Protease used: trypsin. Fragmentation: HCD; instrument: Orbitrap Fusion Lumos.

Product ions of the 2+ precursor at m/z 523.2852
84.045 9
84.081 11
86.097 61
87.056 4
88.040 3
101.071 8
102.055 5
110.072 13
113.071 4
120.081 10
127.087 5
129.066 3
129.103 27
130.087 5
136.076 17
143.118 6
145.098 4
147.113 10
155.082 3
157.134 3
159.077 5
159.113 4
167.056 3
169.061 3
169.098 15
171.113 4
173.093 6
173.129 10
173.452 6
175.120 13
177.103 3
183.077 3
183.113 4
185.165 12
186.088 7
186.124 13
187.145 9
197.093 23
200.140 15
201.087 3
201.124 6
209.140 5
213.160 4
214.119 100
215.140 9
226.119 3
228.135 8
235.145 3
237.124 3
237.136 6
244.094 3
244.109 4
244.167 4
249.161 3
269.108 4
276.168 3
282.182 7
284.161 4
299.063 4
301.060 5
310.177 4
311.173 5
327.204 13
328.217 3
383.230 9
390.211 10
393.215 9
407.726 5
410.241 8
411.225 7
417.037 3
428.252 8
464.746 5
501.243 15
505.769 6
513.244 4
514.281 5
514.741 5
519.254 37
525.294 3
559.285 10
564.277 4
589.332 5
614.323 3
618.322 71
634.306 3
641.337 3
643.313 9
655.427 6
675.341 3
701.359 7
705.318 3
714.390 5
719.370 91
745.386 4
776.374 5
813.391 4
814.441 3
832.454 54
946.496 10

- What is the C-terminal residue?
  Arginine (R)

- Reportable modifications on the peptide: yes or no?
  No modifications to list.

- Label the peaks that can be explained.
  175.120 (y1), 276.168 (y2), 390.211 (y3), 519.254 (y4), 618.322 (y5), 719.370 (y6), 832.454 (y7), 946.496 (y8), 214.119 (b2), 327.204 (b3), 428.252 (b4), 501.243 (y4-H2O), 701.359 (y6-H2O), 814.441 (y7-H2O), 407.726 (y7-H2O^2+), 464.746 (y8-H2O^2+), 197.093 (b2-NH3), 310.177 (b3-NH3), 410.241 (b4-H2O), 411.225 (b4-NH3), 186.124 (a2), 514.281 (prec-H2O^2+), 173.129 (int. TV-CO), 183.113 (int. TV-H2O), 187.145 (int. LT-CO), 200.140 (int. NL-CO), 201.124 (int. TV), 215.140 (int. LT), 228.135 (int. NL), 244.094 (int. EN), 84.045 (imm. E-H2O), 86.097 (imm. L/I), 87.056 (imm. N), 102.055 (imm. E)

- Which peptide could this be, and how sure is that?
  1. VNLTVENTR 0.99

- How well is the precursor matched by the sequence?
  The calculated m/z comes out at 523.2855, for an error of -0.5 ppm.

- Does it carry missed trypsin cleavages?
  There are none.

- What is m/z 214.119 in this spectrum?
  Ion: b2. m/z: 214.119. Corresponds to the first 2 residues (VN), charge 1+.

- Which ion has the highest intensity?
  The m/z 214.119 peak is b2, meaning the first 2 residues (VN), charge 1+.